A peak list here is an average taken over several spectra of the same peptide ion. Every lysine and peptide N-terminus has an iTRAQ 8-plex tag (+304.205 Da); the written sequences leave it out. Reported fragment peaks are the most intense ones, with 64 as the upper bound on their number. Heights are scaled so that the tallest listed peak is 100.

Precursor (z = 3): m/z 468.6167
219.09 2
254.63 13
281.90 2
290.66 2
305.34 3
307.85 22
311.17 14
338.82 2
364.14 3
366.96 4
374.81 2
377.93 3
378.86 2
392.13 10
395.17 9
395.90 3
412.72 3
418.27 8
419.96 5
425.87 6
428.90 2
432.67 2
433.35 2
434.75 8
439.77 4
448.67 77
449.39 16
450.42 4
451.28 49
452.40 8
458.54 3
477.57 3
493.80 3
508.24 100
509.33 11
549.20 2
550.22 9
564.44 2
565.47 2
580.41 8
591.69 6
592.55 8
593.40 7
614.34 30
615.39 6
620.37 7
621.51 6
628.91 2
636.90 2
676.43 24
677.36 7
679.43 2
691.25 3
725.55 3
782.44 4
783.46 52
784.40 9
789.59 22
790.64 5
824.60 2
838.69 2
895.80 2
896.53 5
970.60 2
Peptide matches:
  LSDYIGK, probability 99%
Elemental formula: C50[13C]14H106N14[15N]2O18; Share of listed intensity explained: 55%
Interpreted peaks: {"y1 +K": 451.28, "y2 +G": 508.24, "y2²⁺": 254.63, "y6²⁺": 493.80, "b1 +L": 418.27, "b3 +SD": 620.37, "b4 +Y": 783.46, "b4²⁺": 392.13, "b5 +I": 896.53, "b5²⁺": 448.67, "y3²⁺ or b3²⁺": 311.17, "y1 M+1": 452.40, "y2 M+1": 509.33}

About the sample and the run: Sample: Arabidopsis thaliana. Method used for fragmentation: CID. Fragment m/z values are accurate only to about 0.5.